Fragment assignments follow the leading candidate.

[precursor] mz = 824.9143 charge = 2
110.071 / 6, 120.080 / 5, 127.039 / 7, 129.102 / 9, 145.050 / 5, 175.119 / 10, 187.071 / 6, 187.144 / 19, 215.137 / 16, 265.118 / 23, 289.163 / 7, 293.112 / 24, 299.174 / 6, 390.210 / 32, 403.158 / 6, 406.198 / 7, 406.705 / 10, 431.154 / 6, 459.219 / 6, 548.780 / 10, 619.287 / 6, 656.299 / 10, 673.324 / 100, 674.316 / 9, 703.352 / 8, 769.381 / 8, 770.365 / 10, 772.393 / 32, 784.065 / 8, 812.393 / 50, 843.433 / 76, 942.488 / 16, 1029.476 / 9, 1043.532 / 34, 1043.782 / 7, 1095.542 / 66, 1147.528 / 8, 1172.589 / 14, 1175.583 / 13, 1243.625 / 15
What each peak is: 175.12 (y1 +R); 390.21 (y3 +SQ); 673.32 (y6 +PAD); 772.39 (y7 +V); 843.43 (y8 +A); 942.49 (y9 +V); 1043.53 (y10 +T); 1172.59 (y11 +E); 1243.63 (y12 +A); 293.11 (b2 +EY); 406.20 (b3 +I); 656.30 (y6-NH3); 459.22 (b4-H2O); 265.12 (a2); 187.07 (internal AD)
Plausible peptides:
#1 EYIAETVAVPADSQR, probability 99%
Formula: C71H113N19O26
Calculated mass: 1647.8104 Da
Mass error: +2.2 ppm
Matched intensity: 56%
Backbone bonds with an ion: 10 of 14
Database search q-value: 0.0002
Source protein: Large proline-rich protein BAG6 (LOC408889, A0A7M7L5F7)
Position in protein: 30-44
Order not fixed by the main ion series: E1-Y2, P10-D12, S13-Q14

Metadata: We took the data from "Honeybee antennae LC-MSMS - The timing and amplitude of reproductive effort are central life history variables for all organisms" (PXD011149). The sample analysed here came from Apis mellifera. Enzymatic digestion was performed using trypsin. For these measurements the instrument was Q Exactive.